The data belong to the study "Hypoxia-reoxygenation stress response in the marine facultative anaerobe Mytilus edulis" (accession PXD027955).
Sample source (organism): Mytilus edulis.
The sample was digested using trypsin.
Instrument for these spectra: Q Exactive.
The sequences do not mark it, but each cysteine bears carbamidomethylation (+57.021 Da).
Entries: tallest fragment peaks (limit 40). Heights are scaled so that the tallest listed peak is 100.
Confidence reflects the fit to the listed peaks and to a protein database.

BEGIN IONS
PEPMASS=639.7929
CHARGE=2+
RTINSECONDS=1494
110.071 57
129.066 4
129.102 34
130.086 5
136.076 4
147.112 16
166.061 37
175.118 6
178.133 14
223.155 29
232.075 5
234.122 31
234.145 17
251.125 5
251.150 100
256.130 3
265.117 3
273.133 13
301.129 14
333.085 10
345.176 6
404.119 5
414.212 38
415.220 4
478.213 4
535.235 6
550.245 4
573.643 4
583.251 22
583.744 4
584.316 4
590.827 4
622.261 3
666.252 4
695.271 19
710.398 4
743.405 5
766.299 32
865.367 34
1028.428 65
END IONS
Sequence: LHYVACGDESK (99%)
Error: +0.2 ppm; Matched intensity: 79%; Bond coverage: 9 of 10; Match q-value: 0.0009; Neutral mass: 1277.571 Da; Residues whose order the peaks leave open: D8-E9
Labelled peaks: 147.112 -> y(1) +K | 234.145 -> y(2) +S | 478.213 -> y(4) +DE | 535.235 -> y(5) +G | 695.271 -> y(6) +C | 766.299 -> y(7) +A | 865.367 -> y(8) +V | 1028.428 -> y(9) +Y | 583.251 -> y(10)(2+) +H | 251.150 -> b(2) +LH | 414.212 -> b(3) +Y | 584.316 -> b(5) +VA | 129.102 -> y(1)-18 | 130.086 -> y(1)-17 | 345.176 -> y(3)-18 | 223.155 -> a(2) | 232.075 -> internal AC | 273.133 -> internal HY-28 | 301.129 -> internal HY | 333.085 -> internal CGD | 110.071 -> immonium H | 136.076 -> immonium Y